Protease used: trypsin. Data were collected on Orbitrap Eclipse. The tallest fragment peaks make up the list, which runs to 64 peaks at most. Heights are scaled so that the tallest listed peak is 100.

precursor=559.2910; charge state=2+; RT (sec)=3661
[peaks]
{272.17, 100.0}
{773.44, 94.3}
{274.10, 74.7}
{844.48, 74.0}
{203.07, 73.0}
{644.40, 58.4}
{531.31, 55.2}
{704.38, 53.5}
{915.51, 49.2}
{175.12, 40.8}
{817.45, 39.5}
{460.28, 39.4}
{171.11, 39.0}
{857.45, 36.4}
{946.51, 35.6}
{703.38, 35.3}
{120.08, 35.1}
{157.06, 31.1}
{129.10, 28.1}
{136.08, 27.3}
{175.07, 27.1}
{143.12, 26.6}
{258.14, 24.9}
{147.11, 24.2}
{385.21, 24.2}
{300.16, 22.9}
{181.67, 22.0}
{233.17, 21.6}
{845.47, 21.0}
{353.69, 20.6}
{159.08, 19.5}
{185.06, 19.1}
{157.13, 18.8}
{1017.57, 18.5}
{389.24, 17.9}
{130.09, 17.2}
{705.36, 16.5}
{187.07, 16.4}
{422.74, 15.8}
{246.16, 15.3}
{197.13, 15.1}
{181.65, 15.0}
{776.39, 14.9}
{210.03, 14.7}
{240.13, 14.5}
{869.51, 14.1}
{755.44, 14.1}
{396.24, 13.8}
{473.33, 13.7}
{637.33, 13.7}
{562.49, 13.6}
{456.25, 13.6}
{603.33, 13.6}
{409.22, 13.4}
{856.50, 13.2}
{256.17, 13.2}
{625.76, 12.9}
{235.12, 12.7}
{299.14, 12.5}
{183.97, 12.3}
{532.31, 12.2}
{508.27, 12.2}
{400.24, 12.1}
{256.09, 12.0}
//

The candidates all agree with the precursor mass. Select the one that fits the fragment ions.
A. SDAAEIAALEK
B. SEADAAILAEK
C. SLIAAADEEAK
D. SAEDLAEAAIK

Best fit: A
Ion matches (b and y): 11 for A, 3 for B, 1 for C and 3 for D.

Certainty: 99%
What each peak is: {"129.10": "y1-H2O", "130.09": "y1-NH3", "147.11": "y1", "175.07": "a2", "185.06": "b2-H2O", "203.07": "b2", "256.09": "b3-H2O", "256.17": "internal IAA", "258.14": "y2-H2O", "274.10": "b3", "385.21": "internal AAEI", "389.24": "y3", "422.74": "y8^2", "460.28": "y4", "531.31": "y5", "644.40": "y6", "773.44": "y7", "844.48": "y8", "915.51": "y9"}